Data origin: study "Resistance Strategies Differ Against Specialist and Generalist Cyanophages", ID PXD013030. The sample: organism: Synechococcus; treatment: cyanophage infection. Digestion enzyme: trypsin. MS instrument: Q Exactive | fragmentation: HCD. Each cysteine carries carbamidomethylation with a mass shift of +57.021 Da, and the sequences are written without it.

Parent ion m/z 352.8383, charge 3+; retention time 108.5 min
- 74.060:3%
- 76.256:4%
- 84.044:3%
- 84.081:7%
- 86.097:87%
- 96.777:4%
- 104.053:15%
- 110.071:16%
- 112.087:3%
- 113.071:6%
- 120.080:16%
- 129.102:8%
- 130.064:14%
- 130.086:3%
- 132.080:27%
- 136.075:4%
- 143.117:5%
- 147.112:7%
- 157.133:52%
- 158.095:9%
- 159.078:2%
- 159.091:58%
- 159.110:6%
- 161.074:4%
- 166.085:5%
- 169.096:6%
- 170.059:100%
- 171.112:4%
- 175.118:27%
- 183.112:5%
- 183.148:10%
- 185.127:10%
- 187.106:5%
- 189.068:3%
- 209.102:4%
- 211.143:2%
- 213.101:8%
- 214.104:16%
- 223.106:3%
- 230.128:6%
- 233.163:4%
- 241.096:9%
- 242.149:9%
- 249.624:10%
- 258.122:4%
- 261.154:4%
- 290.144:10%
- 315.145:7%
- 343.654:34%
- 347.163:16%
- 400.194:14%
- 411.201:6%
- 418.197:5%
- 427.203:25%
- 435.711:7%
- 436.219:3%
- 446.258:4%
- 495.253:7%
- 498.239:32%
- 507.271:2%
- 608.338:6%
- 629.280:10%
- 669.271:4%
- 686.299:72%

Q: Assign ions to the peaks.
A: 175.118 y1, 290.144 y2, 427.203 y3, 214.104 y3++, 498.239 y4, 249.624 y4++, 629.280 y5, 315.145 y5++, 686.299 y6, 343.654 y6++, 400.194 y7++, 435.711 y8++, 258.122 b2, 669.271 y6-NH3, 230.128 a2, 347.163 precursor-NH3+++, 143.117 internal IG-CO, 157.133 internal AI-CO, 161.074 internal GM-CO, 171.112 internal IG, 185.127 internal AI, 189.068 internal GM, 209.102 internal AH, 242.149 internal AIG, 86.097 imm(L/I), 104.053 imm(M), 110.071 imm(H), 112.087 imm(R-NH3), 159.091 imm(W)

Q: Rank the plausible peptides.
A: {"WAIGMAHDR": "99%"}

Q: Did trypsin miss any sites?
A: Missed sites: 0.

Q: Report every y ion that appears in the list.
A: y1, y2, y3, y4, y5, y6, y7 and y8.

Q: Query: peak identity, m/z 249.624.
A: The signal at m/z 249.624 corresponds to y4++, namely the last 4 residues (AHDR), charge 2+.